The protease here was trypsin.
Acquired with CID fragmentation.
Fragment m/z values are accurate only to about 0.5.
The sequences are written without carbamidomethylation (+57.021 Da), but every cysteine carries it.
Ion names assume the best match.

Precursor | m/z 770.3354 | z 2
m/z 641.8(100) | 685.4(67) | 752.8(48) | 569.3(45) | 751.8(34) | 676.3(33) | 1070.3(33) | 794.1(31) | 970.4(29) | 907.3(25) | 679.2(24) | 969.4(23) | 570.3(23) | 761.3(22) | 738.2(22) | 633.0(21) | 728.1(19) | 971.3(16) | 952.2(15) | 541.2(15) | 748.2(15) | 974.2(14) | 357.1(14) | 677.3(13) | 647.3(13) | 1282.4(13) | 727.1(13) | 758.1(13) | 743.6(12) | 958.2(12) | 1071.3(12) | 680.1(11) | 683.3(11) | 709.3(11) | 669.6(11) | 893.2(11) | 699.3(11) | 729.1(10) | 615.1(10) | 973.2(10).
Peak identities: y5 at 679.2; y6 at 794.1; y7 at 907.3; y8 at 1070.3; y10 at 1282.4; y10++ at 641.8; y11++ at 685.4; y11-H2O++ at 676.3; b6-H2O at 615.1; prec-H2O++ at 761.3; y5 13C at 680.1; y8 13C at 1071.3
Proposed peptide: LGSPDYIDCDQEK (firm, 99%)
Modified residues: only the fixed ones; Theoretical neutral mass: 1538.6559 Da; Explained intensity: 43%; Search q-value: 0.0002